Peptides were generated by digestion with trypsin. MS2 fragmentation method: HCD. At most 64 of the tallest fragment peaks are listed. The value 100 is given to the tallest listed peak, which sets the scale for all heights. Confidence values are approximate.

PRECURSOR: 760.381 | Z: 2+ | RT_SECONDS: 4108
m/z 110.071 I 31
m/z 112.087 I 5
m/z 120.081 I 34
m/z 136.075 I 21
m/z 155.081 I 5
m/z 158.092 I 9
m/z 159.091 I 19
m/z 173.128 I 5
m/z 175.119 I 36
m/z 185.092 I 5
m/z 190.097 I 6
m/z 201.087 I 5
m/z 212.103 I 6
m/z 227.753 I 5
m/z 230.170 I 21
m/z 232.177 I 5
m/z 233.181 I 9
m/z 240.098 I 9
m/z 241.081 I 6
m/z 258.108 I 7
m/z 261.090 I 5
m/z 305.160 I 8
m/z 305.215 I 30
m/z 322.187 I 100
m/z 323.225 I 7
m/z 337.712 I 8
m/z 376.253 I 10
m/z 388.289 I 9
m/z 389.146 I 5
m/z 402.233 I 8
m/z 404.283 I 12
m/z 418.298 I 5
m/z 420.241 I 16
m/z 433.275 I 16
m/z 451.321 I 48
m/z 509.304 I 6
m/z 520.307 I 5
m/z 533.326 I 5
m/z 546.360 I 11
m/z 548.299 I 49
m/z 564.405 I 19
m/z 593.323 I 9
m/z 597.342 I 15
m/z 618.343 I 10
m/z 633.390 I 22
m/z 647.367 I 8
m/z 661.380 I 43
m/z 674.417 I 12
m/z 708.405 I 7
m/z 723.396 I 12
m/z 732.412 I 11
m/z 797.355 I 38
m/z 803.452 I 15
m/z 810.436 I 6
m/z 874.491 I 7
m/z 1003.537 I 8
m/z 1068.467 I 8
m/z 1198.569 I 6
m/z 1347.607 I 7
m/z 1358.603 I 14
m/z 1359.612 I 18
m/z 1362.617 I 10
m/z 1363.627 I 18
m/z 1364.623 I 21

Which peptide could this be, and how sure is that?
#1 (+304.21)-FGVDSWSDFR (firm, 99%)

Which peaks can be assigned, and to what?
112.087 [imm. R-17] | 120.081 [imm. F] | 158.092 [y1-17] | 159.091 [imm. W] | 175.119 [y1] | 305.160 [y2-17] | 305.215 [cleaved tag] | 322.187 [y2] | 389.146 [DSW internal] | 509.304 [b2] | 723.396 [b4] | 797.355 [y6] | 810.436 [b5] | 1068.467 [y9] | 1198.569 [b8]

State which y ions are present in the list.
y1, y2, y6 and y9.

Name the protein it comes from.
Inactive tyrosine-protein kinase PEAK1 (PEAK1, Q9H792), residues 1319 to 1328.

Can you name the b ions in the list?
b2, b4, b5 and b8.